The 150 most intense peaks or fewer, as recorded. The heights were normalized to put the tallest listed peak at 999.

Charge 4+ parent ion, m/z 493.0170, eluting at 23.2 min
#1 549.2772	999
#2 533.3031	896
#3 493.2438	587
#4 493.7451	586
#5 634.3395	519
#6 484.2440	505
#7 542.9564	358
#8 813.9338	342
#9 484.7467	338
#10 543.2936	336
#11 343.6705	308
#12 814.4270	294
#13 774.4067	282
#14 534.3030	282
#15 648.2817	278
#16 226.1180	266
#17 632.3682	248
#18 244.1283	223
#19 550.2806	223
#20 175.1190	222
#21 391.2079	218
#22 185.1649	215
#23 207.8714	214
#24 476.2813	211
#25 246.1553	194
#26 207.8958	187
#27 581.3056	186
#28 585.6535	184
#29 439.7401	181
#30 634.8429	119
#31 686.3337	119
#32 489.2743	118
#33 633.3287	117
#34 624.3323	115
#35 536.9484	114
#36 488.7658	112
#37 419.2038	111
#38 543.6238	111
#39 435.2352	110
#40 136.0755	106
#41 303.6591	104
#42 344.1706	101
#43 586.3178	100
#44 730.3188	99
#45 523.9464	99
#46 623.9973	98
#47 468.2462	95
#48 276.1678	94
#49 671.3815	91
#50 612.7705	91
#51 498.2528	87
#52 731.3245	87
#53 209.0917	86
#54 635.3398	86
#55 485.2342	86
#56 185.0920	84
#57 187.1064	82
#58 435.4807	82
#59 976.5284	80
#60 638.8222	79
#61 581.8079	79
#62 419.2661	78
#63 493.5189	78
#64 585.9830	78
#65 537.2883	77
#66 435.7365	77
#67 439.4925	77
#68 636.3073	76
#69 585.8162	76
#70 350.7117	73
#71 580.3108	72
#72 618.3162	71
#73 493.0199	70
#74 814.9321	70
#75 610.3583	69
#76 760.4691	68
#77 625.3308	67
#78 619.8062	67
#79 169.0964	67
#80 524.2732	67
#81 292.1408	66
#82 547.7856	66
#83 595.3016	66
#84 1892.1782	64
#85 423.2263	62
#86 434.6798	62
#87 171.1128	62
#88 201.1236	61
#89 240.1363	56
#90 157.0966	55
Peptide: VDKGSSKPH[+57.0215]TDKVGSITR (85%)
Molecular formula: C82H141N27O29
Theoretical neutral mass: 1968.0389 Da
Precursor mass error: +0.0 ppm
Intensity explained: 38%
Cleavages seen: 15 of 17
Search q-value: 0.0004
Observed mass: 1968.039 Da
Residues whose order the peaks leave open: S6-K7, S15-I16
Annotated peaks:
- 175.1190: y1
- 187.1064: a2
- 244.1283: b5^2
- 276.1678: y2
- 391.2079: b8-H2O^2
- 423.2263: y11^3
- 439.4925: y16^4
- 468.2462: y17^4
- 476.2813: y4
- 488.7658: y9^2
- 523.9464: y14^3
- 533.3031: y5
- 534.3030: y5 iso1
- 542.9564: y15^3
- 543.2936: y15^3 iso1
- 543.6238: y15^3 iso2
- 547.7856: b10^2
- 585.6535: y16^3
- 585.8162: y10^2
- 585.9830: y16^3 iso1
- 586.3178: y16^3 iso2
- 623.9973: y17^3
- 624.3323: y17^3 iso1
- 632.3682: y6
- 634.3395: y11^2
- 634.8429: y11^2 iso1
- 635.3398: y11^2 iso2
- 636.3073: internal PH[+57.0215]TDK
- 760.4691: y7
- 813.9338: y15^2
- 976.5284: y9

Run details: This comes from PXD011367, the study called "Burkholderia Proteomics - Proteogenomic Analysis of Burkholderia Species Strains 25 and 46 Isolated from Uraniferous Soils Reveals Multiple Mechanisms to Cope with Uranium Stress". The sample is from Burkholderia sp. H5.7(2011). Conditions of this sample: strain: SRS-46; genome: SAMN08567954; material: cells; treatment: untreated (no uranium); dose: 0 µM uranium; time: 1 day; medium: 4 M medium with 0.04% yeast extract. The digesting enzyme was trypsin. The mass spectrometer was Q Exactive.